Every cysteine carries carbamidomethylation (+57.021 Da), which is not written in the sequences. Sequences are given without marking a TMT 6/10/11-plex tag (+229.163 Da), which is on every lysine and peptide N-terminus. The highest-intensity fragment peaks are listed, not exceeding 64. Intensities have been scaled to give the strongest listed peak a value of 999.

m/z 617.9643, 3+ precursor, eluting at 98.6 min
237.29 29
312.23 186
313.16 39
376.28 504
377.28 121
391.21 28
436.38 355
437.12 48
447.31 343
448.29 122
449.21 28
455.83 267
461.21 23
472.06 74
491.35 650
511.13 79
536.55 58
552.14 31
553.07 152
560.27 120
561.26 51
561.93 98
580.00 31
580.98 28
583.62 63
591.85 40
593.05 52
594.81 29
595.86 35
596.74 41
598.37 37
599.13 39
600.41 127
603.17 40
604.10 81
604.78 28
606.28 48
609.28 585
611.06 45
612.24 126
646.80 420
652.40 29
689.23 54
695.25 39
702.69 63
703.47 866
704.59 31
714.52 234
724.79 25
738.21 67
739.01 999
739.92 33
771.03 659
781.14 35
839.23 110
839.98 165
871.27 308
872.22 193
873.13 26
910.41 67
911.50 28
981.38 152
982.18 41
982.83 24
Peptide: MGYAEEAPYDAIHVG
Chance of being right: 99%
Theoretical neutral mass: 1850.8712 Da
Precursor mass error: -0.1 ppm
Intensity explained: 36%
Taxon: Mus musculus
Observed mass: 1850.871 Da
Peptide ends: one end was not made by the enzyme
Residues whose order the peaks leave open: M1-A4, P8-A11, V14-G15
Identified fragments:
237.29 29 n/a
312.23 186 y3
313.16 39 n/a
376.28 504 n/a
377.28 121 n/a
391.21 28 n/a
436.38 355 y8(2+)
437.12 48 n/a
447.31 343 n/a
448.29 122 n/a
449.21 28 n/a
455.83 267 b6(2+)
461.21 23 n/a
472.06 74 n/a
491.35 650 b7(2+)
511.13 79 n/a
536.55 58 n/a
552.14 31 n/a
553.07 152 a3
560.27 120 n/a
561.26 51 n/a
561.93 98 n/a
580.00 31 n/a
580.98 28 n/a
583.62 63 n/a
591.85 40 n/a
593.05 52 n/a
594.81 29 n/a
595.86 35 n/a
596.74 41 n/a
598.37 37 n/a
599.13 39 n/a
600.41 127 n/a
603.17 40 n/a
604.10 81 n/a
604.78 28 n/a
606.28 48 n/a
609.28 585 n/a
611.06 45 n/a
612.24 126 n/a
646.80 420 n/a
652.40 29 b4
689.23 54 n/a
695.25 39 n/a
702.69 63 n/a
703.47 866 n/a
704.59 31 n/a
714.52 234 b11(2+)
724.79 25 n/a
738.21 67 n/a
739.01 999 n/a
739.92 33 n/a
771.03 659 b12(2+)
781.14 35 n/a
839.23 110 b13(2+)
839.98 165 n/a
871.27 308 y8
872.22 193 y8 M+1
873.13 26 n/a
910.41 67 b6
911.50 28 b6 M+1
981.38 152 b7
982.18 41 b7 M+1
982.83 24 n/a

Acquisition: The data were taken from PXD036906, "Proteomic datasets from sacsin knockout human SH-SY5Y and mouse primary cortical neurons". The sample was sourced from Mus musculus. Proteolysis was carried out with trypsin. The method of fragmentation was CID. MS2 resolution: low (0.5 m/z tolerance).